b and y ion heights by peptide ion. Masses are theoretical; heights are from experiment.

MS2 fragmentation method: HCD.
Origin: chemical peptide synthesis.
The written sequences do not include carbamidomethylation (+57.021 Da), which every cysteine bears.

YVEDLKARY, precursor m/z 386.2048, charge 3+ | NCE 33
182.081|2 [y1];263.139|10 [b2];269.161|12 [y4^2];325.703|37 [y5^2];338.182|9 [y2];383.216|23 [y6^2];392.182|2 [b3];409.219|100 [y3];410.216|15 [b7^2];447.738|29 [y7^2];
488.267|1 [b8^2];497.272|23 [y8^2];507.209|2 [b4];537.314|89 [y4];650.398|38 [y5];748.388|5 [b6];765.425|54 [y6];894.468|27 [y7]

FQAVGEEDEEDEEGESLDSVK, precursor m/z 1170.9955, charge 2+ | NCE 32
147.113|8 [y1];246.181|3 [y2];276.134|96 [b2];333.213|15 [y3];347.171|100 [b3];446.240|7 [b4];448.240|19 [y4];561.324|10 [y5];632.304|4 [b6];648.356|28 [y6];
777.399|6 [y7];834.420|39 [y8];963.463|19 [y9];997.913|2 [y18^2];1092.505|20 [y10];1207.532|20 [y11];1336.575|17 [y12];1465.618|16 [y13];1580.645|17 [y14];1709.687|12 [y15];
1838.730|4 [y16];1895.751|26 [y17];1994.820|4 [y18]

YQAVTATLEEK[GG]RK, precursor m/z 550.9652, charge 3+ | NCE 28
147.113|3 [y1];292.129|19 [b2];363.166|6 [b3];509.288|4 [y7^2];544.807|4 [y8^2];595.330|19 [y9^2];644.865|19 [y10^2];680.383|100 [y11^2];744.412|10 [y12^2];803.437|5 [y5];
916.521|4 [y6];1017.569|3 [y7];1088.606|2 [y8]

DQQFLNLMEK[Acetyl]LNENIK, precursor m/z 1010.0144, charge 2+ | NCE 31
147.113|10 [y1];244.093|100 [b2];260.197|15 [y2];372.151|97 [b3];374.240|53 [y3];503.282|18 [y4];519.220|62 [b4];617.325|60 [y5];730.409|25 [y6];859.431|15 [b7];
900.515|61 [y7];1029.557|52 [y8];1160.598|95 [y9];1273.682|66 [y10];1387.725|87 [y11];1500.809|41 [y12]